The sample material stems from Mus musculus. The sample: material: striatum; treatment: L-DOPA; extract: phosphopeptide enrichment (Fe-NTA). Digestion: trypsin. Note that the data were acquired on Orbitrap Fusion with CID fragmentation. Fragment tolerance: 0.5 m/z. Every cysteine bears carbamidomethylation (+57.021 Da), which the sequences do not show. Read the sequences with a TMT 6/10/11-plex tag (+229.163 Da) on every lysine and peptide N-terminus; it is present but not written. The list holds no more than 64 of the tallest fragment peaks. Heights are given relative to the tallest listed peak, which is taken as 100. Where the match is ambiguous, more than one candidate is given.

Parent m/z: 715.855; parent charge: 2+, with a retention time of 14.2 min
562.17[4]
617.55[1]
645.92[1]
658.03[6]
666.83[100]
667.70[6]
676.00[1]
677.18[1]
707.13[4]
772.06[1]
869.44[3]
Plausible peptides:
1) KS[Phospho]DGENSR | 90%
PTMs: phosphorylation on S2
Elemental formula: C49[13C]8H98N15[15N]2O23P
Monoisotopic mass: 1429.6968 Da
Share of listed intensity explained: 83%
Source protein: IQ motif and Sec7 domain 2 (Iqsec2, A0A9L6KDT1)
Residues: 289-296
Taxon: Mus musculus
Measured neutral mass: 1429.695 Da
Order not fixed by the main ion series: K1-D3, G4-R8
Explained peaks: 562.17 = y5+, 666.83 = precursor-H3PO4++, 869.44 = b3+